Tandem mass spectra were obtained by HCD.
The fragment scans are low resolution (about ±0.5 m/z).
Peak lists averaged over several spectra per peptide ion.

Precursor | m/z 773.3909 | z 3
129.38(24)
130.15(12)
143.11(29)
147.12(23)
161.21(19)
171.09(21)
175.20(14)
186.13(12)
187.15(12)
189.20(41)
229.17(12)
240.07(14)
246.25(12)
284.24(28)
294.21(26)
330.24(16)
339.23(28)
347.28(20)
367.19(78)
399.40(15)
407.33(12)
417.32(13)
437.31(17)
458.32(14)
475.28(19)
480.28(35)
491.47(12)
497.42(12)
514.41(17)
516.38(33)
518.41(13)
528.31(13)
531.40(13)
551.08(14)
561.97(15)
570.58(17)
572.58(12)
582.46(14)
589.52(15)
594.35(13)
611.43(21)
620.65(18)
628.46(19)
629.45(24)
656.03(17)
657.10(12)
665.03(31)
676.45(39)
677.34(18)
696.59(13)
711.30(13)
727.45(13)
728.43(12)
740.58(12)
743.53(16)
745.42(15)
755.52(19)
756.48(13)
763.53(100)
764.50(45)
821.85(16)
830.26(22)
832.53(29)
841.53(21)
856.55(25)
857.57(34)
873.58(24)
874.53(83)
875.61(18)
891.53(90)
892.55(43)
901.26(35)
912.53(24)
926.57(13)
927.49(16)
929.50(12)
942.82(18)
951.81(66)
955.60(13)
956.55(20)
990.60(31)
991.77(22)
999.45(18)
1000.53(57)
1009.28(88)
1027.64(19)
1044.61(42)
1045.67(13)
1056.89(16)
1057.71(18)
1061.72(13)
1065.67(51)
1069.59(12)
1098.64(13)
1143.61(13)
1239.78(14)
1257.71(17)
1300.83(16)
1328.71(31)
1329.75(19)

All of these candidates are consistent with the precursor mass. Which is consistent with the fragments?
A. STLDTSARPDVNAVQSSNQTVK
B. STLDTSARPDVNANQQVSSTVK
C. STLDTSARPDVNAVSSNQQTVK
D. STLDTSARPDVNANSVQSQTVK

A, that is, STLDTSARPDVNAVQSSNQTVK. Matching b and y ions: 30 for A, 28 for B, 28 for C and 28 for D.

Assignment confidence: 99%
Peak annotations:
m/z 147.12: y1
m/z 246.25: y2
m/z 347.28: y3
m/z 475.28: y4
m/z 589.52: y5
m/z 763.53: y7
m/z 891.53: y8
m/z 990.60: y9
m/z 1061.72: y10
m/z 531.40: y10^2
m/z 857.57: y16^2
m/z 901.26: y17^2
m/z 951.81: y18^2
m/z 1009.28: y19^2
m/z 1065.67: y20^2
m/z 189.20: b2
m/z 417.32: b4
m/z 518.41: b5
m/z 832.53: b8
m/z 929.50: b9
m/z 1044.61: b10
m/z 1143.61: b11
m/z 572.58: b11^2
m/z 1257.71: b12
m/z 1328.71: b13
m/z 665.03: b13^2
m/z 458.32: y4-17
m/z 873.58: y8-18
m/z 874.53: y8-17
m/z 284.24: b3-18
m/z 912.53: b9-17
m/z 656.03: b13-18^2
m/z 856.55: b17-18^2
m/z 161.21: a2
m/z 676.45: y6 or b7
m/z 764.50: y7 M+1
m/z 875.61: y8-17 M+1
m/z 892.55: y8 M+1
m/z 991.77: y9 M+1
m/z 1045.67: b10 M+1
m/z 1329.75: b13 M+1